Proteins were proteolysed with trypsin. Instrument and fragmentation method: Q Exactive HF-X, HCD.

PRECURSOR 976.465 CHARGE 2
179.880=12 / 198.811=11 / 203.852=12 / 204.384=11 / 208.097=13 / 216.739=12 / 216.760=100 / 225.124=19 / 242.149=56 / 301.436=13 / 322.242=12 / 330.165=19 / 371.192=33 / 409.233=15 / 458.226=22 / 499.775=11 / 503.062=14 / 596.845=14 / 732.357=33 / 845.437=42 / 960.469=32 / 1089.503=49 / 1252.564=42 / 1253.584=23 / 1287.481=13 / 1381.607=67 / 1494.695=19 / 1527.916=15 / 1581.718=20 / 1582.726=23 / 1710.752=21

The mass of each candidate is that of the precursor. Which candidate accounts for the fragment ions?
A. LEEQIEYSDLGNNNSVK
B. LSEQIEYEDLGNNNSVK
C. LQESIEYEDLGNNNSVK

The answer is C.

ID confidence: 0.99
Peak identities:
225.124	b(2)-NH3+
242.149	b(2)+
330.165	int. ESI
371.192	b(3)+
458.226	b(4)+
732.357	y(7)+
845.437	y(8)+
960.469	y(9)+
1089.503	y(10)+
1252.564	y(11)+
1381.607	y(12)+
1494.695	y(13)+
1581.718	y(14)+
1582.726	y(14)+ isotope
1710.752	y(15)+